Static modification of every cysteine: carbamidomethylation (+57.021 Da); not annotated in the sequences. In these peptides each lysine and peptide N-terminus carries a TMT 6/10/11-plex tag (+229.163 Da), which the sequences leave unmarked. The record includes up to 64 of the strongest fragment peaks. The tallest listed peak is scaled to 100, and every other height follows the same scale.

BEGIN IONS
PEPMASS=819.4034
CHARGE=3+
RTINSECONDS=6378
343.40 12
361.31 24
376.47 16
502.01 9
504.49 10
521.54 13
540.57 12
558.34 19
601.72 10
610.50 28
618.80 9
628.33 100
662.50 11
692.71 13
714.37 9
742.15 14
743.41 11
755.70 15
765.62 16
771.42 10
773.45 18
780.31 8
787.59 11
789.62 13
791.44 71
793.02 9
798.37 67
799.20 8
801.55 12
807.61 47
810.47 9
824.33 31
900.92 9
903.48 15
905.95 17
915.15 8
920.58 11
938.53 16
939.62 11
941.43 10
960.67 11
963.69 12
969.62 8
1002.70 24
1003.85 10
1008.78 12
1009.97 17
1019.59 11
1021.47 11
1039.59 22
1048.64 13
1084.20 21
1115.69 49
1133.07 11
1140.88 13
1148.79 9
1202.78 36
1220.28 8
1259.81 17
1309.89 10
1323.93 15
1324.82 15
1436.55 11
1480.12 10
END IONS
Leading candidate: no confident match

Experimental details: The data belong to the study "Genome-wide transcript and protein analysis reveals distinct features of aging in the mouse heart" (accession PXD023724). The sample was sourced from Mus musculus. Sample details: strain: Diversity Outbred; material: heart; mixed in run: 10 mice of ages 6, 12 and 18 months, both sexes. Proteins were subjected to digestion with trypsin. The spectra come from Orbitrap Fusion, and fragmentation was by CID. Fragments were measured at unit resolution, so match them within 0.5 m/z.